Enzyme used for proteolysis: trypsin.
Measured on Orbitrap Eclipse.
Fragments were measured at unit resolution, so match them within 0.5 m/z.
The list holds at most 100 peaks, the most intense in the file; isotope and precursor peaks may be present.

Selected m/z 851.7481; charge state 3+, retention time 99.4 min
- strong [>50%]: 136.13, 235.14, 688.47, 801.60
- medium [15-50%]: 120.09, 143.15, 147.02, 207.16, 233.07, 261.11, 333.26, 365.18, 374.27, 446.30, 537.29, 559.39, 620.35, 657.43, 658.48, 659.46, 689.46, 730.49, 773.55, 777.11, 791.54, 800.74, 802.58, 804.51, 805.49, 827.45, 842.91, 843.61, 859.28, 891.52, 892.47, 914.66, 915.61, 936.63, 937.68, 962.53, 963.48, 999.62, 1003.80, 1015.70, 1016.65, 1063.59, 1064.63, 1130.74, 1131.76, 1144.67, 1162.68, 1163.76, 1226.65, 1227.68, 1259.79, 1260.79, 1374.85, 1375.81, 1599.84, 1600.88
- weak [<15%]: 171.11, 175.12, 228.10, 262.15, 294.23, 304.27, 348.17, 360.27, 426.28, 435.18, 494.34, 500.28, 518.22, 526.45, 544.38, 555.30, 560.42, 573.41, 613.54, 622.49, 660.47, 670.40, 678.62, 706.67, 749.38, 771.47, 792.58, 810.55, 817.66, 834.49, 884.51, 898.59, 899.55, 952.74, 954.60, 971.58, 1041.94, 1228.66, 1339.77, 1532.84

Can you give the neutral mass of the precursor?
2552.222 Da, which is the difference m/z − 1.00728 multiplied by 3.

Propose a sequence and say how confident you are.
1) AYIGTALTYPYLYTASM[Oxidation]YEAFK: 0.99

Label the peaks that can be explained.
- imm F, 120.09
- imm Y, 136.13
- a2, 207.16
- b2, 235.14
- y2, 294.23
- y3, 365.18
- y7^2, 446.30
- y4, 494.34
- b6-H2O, 559.39
- b6-H2O+i, 560.42
- y5, 657.43
- y11^2, 670.40
- b8-H2O, 773.55
- b8, 791.54
- b8+i, 792.58
- y13^2, 800.74
- y6, 804.51
- y6+i, 805.49
- y7, 891.52
- y7+i, 892.47
- b9-H2O, 936.63
- b9-H2O+i, 937.68
- b9, 954.60
- y8, 962.53
- y8+i, 963.48
- y17-H2O^2, 1015.70
- y9, 1063.59
- y9+i, 1064.63
- b20^2, 1130.74
- y10, 1226.65
- y10+i, 1227.68
- y11, 1339.77
- y13, 1599.84
- y13+i, 1600.88

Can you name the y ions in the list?
y2, y3, y4, y5, y6, y7, y8, y9, y10, y11 and y13.

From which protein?
Uncharacterized protein (TGME49_266630, A0A125YLZ6), residues 329 to 350.

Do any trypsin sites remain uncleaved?
No site was missed.